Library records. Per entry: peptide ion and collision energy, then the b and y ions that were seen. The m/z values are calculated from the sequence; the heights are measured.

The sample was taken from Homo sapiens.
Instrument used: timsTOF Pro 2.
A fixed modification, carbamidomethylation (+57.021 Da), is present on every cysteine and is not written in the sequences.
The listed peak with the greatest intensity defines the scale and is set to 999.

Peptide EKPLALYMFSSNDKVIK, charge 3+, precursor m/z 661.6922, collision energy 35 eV
468.282 508 (b4) / 487.360 585 (y4) / 539.319 193 (b5) / 584.805 646 (y10 2+)
602.387 729 (y5) / 652.403 624 (b6) / 666.337 734 (y11 2+) / 716.430 679 (y6)
803.462 348 (y7) / 812.906 662 (b14 2+) / 815.466 629 (b7) / 863.466 999 (y15 2+)
890.494 469 (y8) / 946.507 210 (b8) / 1037.563 270 (y9) / 1168.603 635 (y10)
1331.666 359 (y11)

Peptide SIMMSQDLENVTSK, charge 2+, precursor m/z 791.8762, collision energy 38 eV
332.164 964 (b3) / 335.193 694 (y3) / 463.204 570 (b4) / 677.346 752 (y6)
790.430 999 (y7) / 793.322 817 (b7) / 905.457 740 (y8) / 1033.516 376 (y9)
1120.548 640 (y10) / 1149.491 799 (b10) / 1248.560 323 (b11) / 1251.589 529 (y11)
1382.629 488 (y12)

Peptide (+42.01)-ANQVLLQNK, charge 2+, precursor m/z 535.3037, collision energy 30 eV
502.298 889 (y4) / 615.382 999 (y5) / 714.451 594 (y6) / 809.452 695 (b7)
842.509 374 (y7) / 956.552 581 (y8)

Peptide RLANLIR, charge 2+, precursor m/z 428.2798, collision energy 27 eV
455.272 374 (b4) / 568.357 230 (b5) / 586.367 421 (y5) / 681.441 999 (b6)
699.451 735 (y6)

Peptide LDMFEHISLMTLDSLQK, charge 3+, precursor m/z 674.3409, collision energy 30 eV
352.203 414 (y6 2+) / 388.255 197 (y3) / 402.727 527 (y7 2+) / 468.247 433 (y8 2+)
475.287 189 (y4) / 487.226 999 (b8 2+) / 543.768 414 (b9 2+) / 590.314 273 (y5)
609.288 268 (b10 2+) / 636.270 176 (b5) / 659.812 383 (b11 2+) / 693.376 412 (y12 2+)
703.398 713 (y6) / 716.354 186 (b12 2+) / 773.329 260 (b6) / 804.446 265 (y7)
817.384 58 (b14 2+) / 831.432 364 (y14 2+) / 896.952 383 (y15 2+) / 935.487 218 (y8)
954.466 349 (y16 2+) / 973.445 325 (b8) / 1048.571 286 (y9) / 1086.529 225 (b9)
1135.603 165 (y10) / 1217.569 286 (b10)

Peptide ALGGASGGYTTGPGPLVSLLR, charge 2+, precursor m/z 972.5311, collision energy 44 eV
288.203 599 (y2) / 457.241 645 (b6) / 488.319 999 (y4) / 514.262 205 (b7)
571.283 754 (b8) / 587.388 594 (y5) / 734.347 434 (b9) / 797.524 599 (y7)
835.394 571 (b10) / 936.442 639 (b11) / 951.599 394 (y9) / 993.464 611 (b12)
1008.620 360 (y10) / 1109.668 577 (y11) / 1210.715 160 (y12) / 1373.779 554 (y13)
1430.800 440 (y14) / 1456.743 508 (b17) / 1487.822 217 (y15)

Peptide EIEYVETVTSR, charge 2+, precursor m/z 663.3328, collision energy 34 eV
262.151 232 (y2) / 363.199 99 (y3) / 372.177 259 (b3) / 462.267 151 (y4)
535.240 366 (b4) / 563.315 267 (y5) / 634.308 242 (b5) / 692.357 999 (y6)
763.351 124 (b6) / 791.426 826 (y7) / 864.399 143 (b7) / 954.489 287 (y8)
1083.532 342 (y9) / 1196.616 205 (y10)

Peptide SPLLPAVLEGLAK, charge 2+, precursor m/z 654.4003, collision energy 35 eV
298.176 348 (b3) / 331.234 320 (y3) / 388.255 343 (y4) / 411.260 379 (b4)
517.298 368 (y5) / 630.382 328 (y6) / 729.451 217 (y7) / 791.503 280 (b8)
800.488 222 (y8) / 897.540 999 (y9) / 977.567 252 (b10) / 1010.624 179 (y10)
1123.708 245 (y11)

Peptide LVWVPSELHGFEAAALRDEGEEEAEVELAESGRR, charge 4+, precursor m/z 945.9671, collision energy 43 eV
399.239 999 (b3) / 498.307 903 (b4) / 595.360 508 (b5) / 604.316 387 (y5)
608.818 791 (y11 2+) / 1394.710 239 (b12)

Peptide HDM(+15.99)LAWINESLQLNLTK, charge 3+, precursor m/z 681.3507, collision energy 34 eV
385.668 890 (b6 2+) / 580.320 195 (y10 2+) / 584.250 959 (b5) / 588.372 425 (y5)
716.430 683 (y6) / 770.329 999 (b6) / 883.413 471 (b7) / 916.546 413 (y8)
997.456 740 (b8) / 1159.632 258 (y10)

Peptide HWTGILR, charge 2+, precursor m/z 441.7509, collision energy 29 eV
324.146 999 (b2) / 425.193 438 (b3) / 458.309 421 (y4) / 559.356 615 (y5)
745.436 699 (y6)